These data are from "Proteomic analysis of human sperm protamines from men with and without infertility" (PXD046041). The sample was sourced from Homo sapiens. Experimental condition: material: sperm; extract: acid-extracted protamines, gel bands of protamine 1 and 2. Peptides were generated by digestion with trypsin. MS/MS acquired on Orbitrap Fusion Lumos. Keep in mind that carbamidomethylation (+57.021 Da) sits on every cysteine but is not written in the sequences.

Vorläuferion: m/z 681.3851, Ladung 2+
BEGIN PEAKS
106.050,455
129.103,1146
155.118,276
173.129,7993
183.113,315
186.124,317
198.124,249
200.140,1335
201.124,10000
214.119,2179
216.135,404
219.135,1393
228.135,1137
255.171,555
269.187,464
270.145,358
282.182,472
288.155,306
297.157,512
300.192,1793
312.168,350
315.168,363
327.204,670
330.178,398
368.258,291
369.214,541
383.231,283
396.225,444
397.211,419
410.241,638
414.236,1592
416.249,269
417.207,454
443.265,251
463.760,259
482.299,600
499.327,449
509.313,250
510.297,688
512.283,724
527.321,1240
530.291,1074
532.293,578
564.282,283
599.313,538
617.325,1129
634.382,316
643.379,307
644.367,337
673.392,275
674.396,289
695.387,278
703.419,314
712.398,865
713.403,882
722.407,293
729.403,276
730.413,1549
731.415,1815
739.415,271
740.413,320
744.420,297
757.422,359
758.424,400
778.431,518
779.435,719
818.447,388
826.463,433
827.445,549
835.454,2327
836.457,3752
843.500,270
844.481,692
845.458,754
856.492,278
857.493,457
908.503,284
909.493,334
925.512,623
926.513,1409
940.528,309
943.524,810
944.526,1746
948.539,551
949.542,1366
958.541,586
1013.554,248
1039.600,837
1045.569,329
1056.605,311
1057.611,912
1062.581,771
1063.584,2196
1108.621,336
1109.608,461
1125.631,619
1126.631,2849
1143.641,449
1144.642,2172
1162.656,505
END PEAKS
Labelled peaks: y1 at 106.050 | a2 at 173.129 | b2-18 at 183.113 | int VN-28 at 186.124 | int SK-18 at 198.124 | int NL-28 at 200.140 | b2 at 201.124 | int VN at 214.119 | int SK at 216.135 | y2 at 219.135 | int NL at 228.135 | b3-18 at 282.182 | y3-18 at 288.155 | b3 at 300.192 | int LGGS at 315.168 | int LVN at 327.204 | int GGSK at 330.178 | b4-18 at 396.225 | b4-17 at 397.211 | b4 at 414.236 | int SKSI at 416.249 | a5 at 499.327 | b5-18 at 509.313 | b5-17 at 510.297 | b5 at 527.321 | y6 at 634.382 | y8 at 778.431 | y9 at 835.454 | b9 at 856.492 | b10-18 at 925.512 | b10 at 943.524 | y10 at 948.539 | b11 at 1056.605 | y11 at 1062.581 | b12-18 at 1125.631 | b12 at 1143.641
Proposed peptide: SLVNLGGSKSISIS
How sure: almost certain
Monoisotopic mass: 1360.7562 Da
Precursor mass error: -0.4 ppm
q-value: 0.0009
Organism: Homo sapiens
Order not shown by the fragments: S1-L2, G7-S8